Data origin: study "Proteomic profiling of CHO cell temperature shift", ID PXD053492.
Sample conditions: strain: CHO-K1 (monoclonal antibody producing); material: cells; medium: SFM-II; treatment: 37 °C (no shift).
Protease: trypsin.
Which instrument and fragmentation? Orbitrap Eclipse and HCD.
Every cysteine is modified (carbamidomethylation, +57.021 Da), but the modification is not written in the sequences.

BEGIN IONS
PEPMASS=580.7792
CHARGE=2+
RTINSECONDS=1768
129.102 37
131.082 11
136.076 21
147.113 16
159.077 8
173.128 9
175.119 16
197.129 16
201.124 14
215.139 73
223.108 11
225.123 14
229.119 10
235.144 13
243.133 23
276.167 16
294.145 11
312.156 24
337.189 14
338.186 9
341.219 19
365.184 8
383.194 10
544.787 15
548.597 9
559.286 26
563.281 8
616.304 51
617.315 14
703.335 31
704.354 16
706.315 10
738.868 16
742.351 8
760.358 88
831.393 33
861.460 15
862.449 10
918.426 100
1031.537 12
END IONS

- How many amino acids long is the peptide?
  Residues: 12.

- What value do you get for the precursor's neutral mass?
  1159.544 Da, where the mass equals 2 times (m/z − 1.00728).

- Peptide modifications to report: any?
  No modification to report.

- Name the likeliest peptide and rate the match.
  1. ELSAGSGPGETR (0.99)

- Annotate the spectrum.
  131.082 is internal SA-CO; 159.077 is internal SA; 173.128 is internal LS-CO; 175.119 is y1; 201.124 is internal LS; 215.139 is a2; 225.123 is b2-H2O; 243.133 is b2; 276.167 is y2; 312.156 is b3-H2O; 383.194 is b4-H2O; 559.286 is y5; 616.304 is y6; 703.335 is y7; 742.351 is y8-H2O; 760.358 is y8; 831.393 is y9; 918.426 is y10

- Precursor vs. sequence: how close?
  m/z (calc) = 580.7807; error = -2.7 ppm.

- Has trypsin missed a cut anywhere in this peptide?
  Missed cleavages: none.

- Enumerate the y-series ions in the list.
  y1, y2, y5, y6, y7, y8, y9 and y10.